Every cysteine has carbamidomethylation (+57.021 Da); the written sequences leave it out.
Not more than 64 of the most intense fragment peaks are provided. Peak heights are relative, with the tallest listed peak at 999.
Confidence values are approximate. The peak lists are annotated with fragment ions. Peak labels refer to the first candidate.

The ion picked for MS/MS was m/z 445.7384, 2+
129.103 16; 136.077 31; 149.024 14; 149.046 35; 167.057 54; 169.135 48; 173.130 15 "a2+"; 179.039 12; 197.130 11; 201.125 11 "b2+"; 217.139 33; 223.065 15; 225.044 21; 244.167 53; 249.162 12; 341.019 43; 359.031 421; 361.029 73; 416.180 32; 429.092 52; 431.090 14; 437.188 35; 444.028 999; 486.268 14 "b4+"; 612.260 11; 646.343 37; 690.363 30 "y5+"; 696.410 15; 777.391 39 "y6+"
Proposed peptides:
- LSERETR | 90%
Formula: C35H63N13O14 | Precursor mass error: +0.6 ppm | Taxon: Rattus norvegicus | Precursor neutral mass: 889.462 Da | Order not shown by the fragments: E3-R4, E5-R7

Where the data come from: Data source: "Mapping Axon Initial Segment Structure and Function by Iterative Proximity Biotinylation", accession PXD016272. The sample was taken from Rattus norvegicus. The sample: strain: Sprague-Dawley; material: primary hippocampal neurons; extract: streptavidin pull-down of biotinylated proteins. Peptides were generated by digestion with trypsin. MS2 fragmentation method: HCD.